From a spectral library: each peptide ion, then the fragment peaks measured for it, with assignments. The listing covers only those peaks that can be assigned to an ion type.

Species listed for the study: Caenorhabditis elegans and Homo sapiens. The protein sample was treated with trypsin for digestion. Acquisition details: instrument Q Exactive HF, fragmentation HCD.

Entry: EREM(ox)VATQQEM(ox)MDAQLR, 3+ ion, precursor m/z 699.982
158.092 10 y1-NH3
175.118 100 y1
271.176 17 y2-NH3
288.202 43 y2
415.195 11 b3
416.258 20 y3
487.296 87 y4
562.229 31 b4
602.325 84 y5
633.299 34 a5
661.293 52 b5
668.339 24 b6-CH4SO
704.343 12 a6
732.337 69 b6
733.359 86 y6
805.387 13 a7
815.379 24 b7-H2O
816.399 56 y7-CH4SO
833.389 33 b7
880.408 42 y7
897.440 24 b8-CH4SO
945.447 57 y8-CH4SO
961.444 37 b8
1009.449 41 y8
1089.509 12 b9
1090.517 13 b9+i
Estimated probability: 0.95

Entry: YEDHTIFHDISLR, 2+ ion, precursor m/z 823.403
120.081 22 immonium F
136.075 58 immonium Y
175.119 63 y1
187.144 12 int TI-CO
197.130 6 int TI-H2O
201.123 7 int IS
215.140 10 int TI
225.098 11 int DH-CO
239.113 16 int HT
253.094 27 int DH
265.118 16 a2
288.201 11 y2
293.112 8 b2
336.128 16 int DHT-H2O
354.142 16 int DHT
375.236 26 y3
488.320 90 y4
517.201 32 a4
545.197 21 b4
603.342 34 y5
610.830 17 y10-H2O(2+)
611.322 7 y10-NH3(2+)
628.238 31 b5-H2O
646.245 26 b5
668.841 9 y11-NH3(2+)
677.352 11 y11(2+)
740.398 42 y6
741.310 10 b6-H2O
814.392 19 prec-H2O(2+)
814.900 25 prec-H2O(2+)+i
887.472 100 y7
906.399 7 b7
1000.554 73 y8
1101.603 63 y9
Estimated probability: 0.99

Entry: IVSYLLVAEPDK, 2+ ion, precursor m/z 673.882
102.055 20 immonium E
129.102 40 y1-H2O
130.086 18 y1-NH3
136.076 63 immonium Y
147.112 32 y1
185.164 100 a2
213.159 30 b2
262.140 11 y2
282.180 15 b3-H2O
359.191 59 y3
364.187 22 int SYL
470.228 14 y4-H2O
488.235 13 y4
559.270 21 y5
658.339 20 y6
771.430 15 y7
884.507 11 y8
1134.609 22 y10
Estimated probability: 0.99